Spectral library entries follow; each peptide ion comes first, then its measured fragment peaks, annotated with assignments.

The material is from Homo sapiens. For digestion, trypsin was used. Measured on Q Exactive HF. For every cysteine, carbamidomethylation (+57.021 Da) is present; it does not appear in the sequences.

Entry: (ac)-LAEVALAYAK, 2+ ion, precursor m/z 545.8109
84.045,52 Imm-E-H2O
84.081,57 Imm-K-NH3
86.097,1000 Imm-L/I
88.040,55
102.055,50 Imm-E
110.072,53
120.081,187
128.107,630 a1
129.102,96 y1-H2O
130.065,47
130.086,56 y1-NH3
136.076,211 Imm-Y
142.061,34
143.118,77 int. VA-CO
147.112,118 y1
153.139,65
159.091,84
171.113,35 int. VA
171.149,52
173.129,56
175.119,182
181.133,101
185.166,45
199.144,421 a2
199.180,379
201.086,36 int. AE
201.124,60 y2-NH3
209.129,118 b2-H2O
218.004,44
218.152,93 y2
219.150,32
227.139,281 b2
227.175,293
249.159,66
256.165,43 int. ALA
273.134,108
274.188,147
300.157,36 int. AEV
301.131,41
356.181,192 b3
375.232,33
381.213,127 y3
404.224,35
419.230,37 int. ALAY
452.249,116 y4
474.307,88
490.268,34
526.285,34 b5
529.270,54
565.335,81 y5
589.333,95
590.309,56
635.350,68
636.371,206 y6
735.439,153 y7
752.392,257
753.376,89
791.439,143
792.452,40
846.476,32 y8-H2O
864.480,195 y8
865.478,271
866.468,99
935.520,72 y9
How sure: 0.85

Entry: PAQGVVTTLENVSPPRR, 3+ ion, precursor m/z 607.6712
129.102,87
133.043,70
136.075,91
141.102,569 a2
147.113,39
159.091,86
169.097,447 b2
173.128,1000 int. VT-CO
175.119,345 y1
186.124,67
200.103,42 int. AQ
201.123,554 int. VT
216.745,42
216.767,50
227.176,44
255.149,49
269.161,71 a3
272.158,296
273.165,62
274.187,38
275.081,55
285.155,70 int. QGV
297.155,298 b3
303.113,64
339.203,49
343.197,41
354.177,148 b4
388.163,38
425.250,81 a5
453.245,90 b5
484.323,506
508.297,113 y4-NH3
525.329,105 y4
530.238,44
552.316,48 b6
584.822,47 y10++
595.330,80 y5-NH3
597.410,122
609.376,38
612.359,106 y5
635.348,190 y11++
684.883,246 y12++
694.416,42
711.451,280
734.413,58 y13++
734.917,61 y13++ 13C
762.928,412 y14++
786.410,42
787.399,57
808.443,42 y7-NH3
817.957,47 y15-H2O++
818.449,150 y15-NH3++
825.465,47 y7
826.957,364 y15++
845.943,39
862.476,299 y16++
871.479,363
873.473,71
914.463,48
915.461,89
942.517,374
954.506,39 y8
963.507,41
1013.553,737
How sure: 0.99